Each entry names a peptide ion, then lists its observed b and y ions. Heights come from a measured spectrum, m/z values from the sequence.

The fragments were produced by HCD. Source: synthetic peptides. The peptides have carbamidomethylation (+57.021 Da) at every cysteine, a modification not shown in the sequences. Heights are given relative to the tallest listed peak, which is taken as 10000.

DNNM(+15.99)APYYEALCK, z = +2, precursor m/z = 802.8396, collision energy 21
147.11: 464 [y1]
230.08: 531 [b2]
307.14: 1252 [y2]
344.12: 772 [b3]
420.23: 626 [y3]
491.16: 2617 [b4]
491.26: 1058 [y4]
522.25: 206 [y8²⁺]
557.77: 34 [y9²⁺]
562.19: 3320 [b5]
620.31: 1020 [y5]
631.28: 235 [y10²⁺]
659.25: 48 [b6]
688.30: 2515 [y11²⁺]
745.33: 372 [y12²⁺]
783.37: 884 [y6]
822.31: 305 [b7]
946.43: 312 [y7]
985.37: 340 [b8]
1043.49: 10000 [y8]
1114.52: 3379 [y9]
1185.45: 231 [b10]
1261.56: 793 [y10]
1298.54: 335 [b11]
1375.60: 119 [y11]
1458.57: 156 [b12]

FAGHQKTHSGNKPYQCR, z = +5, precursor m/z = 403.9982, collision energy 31
175.12: 1098 [y1]
335.15: 1212 [y2]
362.17: 5234 [y5²⁺]
416.20: 2131 [y10³⁺]
449.88: 1013 [y11³⁺]
463.21: 4619 [y3]
483.23: 920 [y7²⁺]
492.58: 975 [y12³⁺]
511.75: 933 [y8²⁺]
535.26: 1578 [y13³⁺]
555.26: 3115 [y9²⁺]
580.95: 803 [y14³⁺]
599.96: 1025 [y15³⁺]
623.79: 901 [y10²⁺]
626.27: 4448 [y4]
674.31: 952 [y11²⁺]
723.32: 10000 [y5]

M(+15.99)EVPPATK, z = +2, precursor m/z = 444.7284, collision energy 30
147.11: 848 [y1]
248.16: 549 [y2]
257.16: 534 [y5²⁺]
277.09: 2148 [b2]
319.20: 105 [y3]
376.15: 2639 [b3]
416.25: 1180 [y4]
513.30: 10000 [y5]
612.37: 2040 [y6]
741.41: 404 [y7]

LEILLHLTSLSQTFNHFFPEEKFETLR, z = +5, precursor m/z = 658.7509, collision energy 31
175.12: 822 [y1]
243.13: 10000 [b2]
288.20: 137 [y2]
333.18: 349 [y5²⁺]
356.22: 1937 [b3]
360.23: 633 [b6²⁺]
389.25: 1381 [y3]
397.23: 1443 [y6²⁺]
461.75: 2086 [y7²⁺]
469.30: 513 [b4]
518.29: 2771 [y4]
527.27: 348 [y12³⁺]
565.28: 411 [y13³⁺]
574.80: 3162 [y9²⁺]
614.31: 421 [y14³⁺]
647.99: 609 [y15³⁺]
648.34: 2123 [y10²⁺]
665.36: 7129 [y5]
690.67: 310 [y16³⁺]
719.45: 825 [b6]
719.68: 1414 [y17³⁺]
721.87: 978 [y11²⁺]
757.38: 621 [y18³⁺]
786.39: 1589 [y19³⁺]
790.40: 2930 [y12²⁺]
793.46: 1147 [y6]
820.07: 1718 [y20³⁺]
832.53: 125 [b7]
847.42: 1313 [y13²⁺]
857.77: 1202 [y21³⁺]
903.45: 1478 [y22³⁺]
920.95: 1235 [y14²⁺]
922.50: 988 [y7]
924.50: 277 [b16²⁺]
941.15: 383 [y23³⁺]
971.48: 1743 [y15²⁺]
978.84: 280 [y24³⁺]
1016.54: 159 [y25³⁺]
1035.51: 616 [y16²⁺]
1051.54: 405 [y8]
1071.57: 359 [b18²⁺]
1079.02: 1620 [y17²⁺]
1135.57: 253 [y18²⁺]
1148.59: 1935 [y9]
1179.08: 759 [y19²⁺]
1229.61: 596 [y20²⁺]
1286.15: 133 [y21²⁺]
1295.66: 875 [y10]
1442.73: 288 [y11]

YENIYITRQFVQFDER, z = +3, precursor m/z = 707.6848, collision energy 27
175.12: 464 [y1]
293.11: 3340 [b2]
304.16: 3323 [y2]
347.66: 64 [y5²⁺]
397.20: 47 [y6²⁺]
407.16: 3171 [b3]
419.19: 124 [y3]
520.24: 681 [b4]
527.27: 102 [b8²⁺]
566.26: 466 [y4]
591.30: 125 [b9²⁺]
612.81: 418 [y9²⁺]
663.33: 1903 [y10²⁺]
664.84: 128 [b10²⁺]
683.30: 207 [b5]
694.32: 1024 [y5]
714.37: 35 [b11²⁺]
719.88: 3008 [y11²⁺]
793.38: 841 [y6]
796.39: 67 [b6]
801.41: 10000 [y12²⁺]
857.95: 2043 [y13²⁺]
897.44: 27 [b7]
914.97: 8037 [y14²⁺]
940.45: 236 [y7]
979.49: 1606 [y15²⁺]
1053.54: 38 [b8]
1068.51: 171 [y8]
1181.59: 68 [b9]
1328.66: 87 [b10]

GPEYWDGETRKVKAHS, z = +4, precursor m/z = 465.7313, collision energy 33
106.05: 2983 [y1]
155.08: 5366 [b2]
243.11: 2788 [y2]
271.16: 208 [y5²⁺]
284.12: 3108 [b3]
309.52: 734 [y8³⁺]
314.15: 1279 [y3]
352.54: 162 [y9³⁺]
371.54: 2002 [y10³⁺]
409.89: 562 [y11³⁺]
413.26: 1053 [y7²⁺]
442.24: 942 [y4]
463.78: 3083 [y8²⁺]
471.91: 598 [y12³⁺]
526.27: 966 [y13³⁺]
528.30: 1102 [y9²⁺]
541.31: 369 [y5]
556.81: 8091 [y10²⁺]
614.33: 10000 [y11²⁺]
707.37: 4421 [y12²⁺]
788.90: 403 [y13²⁺]

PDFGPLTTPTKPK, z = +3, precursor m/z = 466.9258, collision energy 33
147.11: 1101 [y1]
213.09: 3032 [b2]
244.17: 3198 [y2]
285.68: 4094 [y5²⁺]
336.21: 684 [y6²⁺]
360.16: 626 [b3]
372.26: 1008 [y3]
417.18: 4209 [b4]
473.31: 1142 [y4]
491.80: 269 [y9²⁺]
514.23: 2629 [b5]
570.36: 10000 [y5]
627.31: 1477 [b6]
671.41: 2072 [y6]
728.36: 563 [b7]
772.46: 1371 [y7]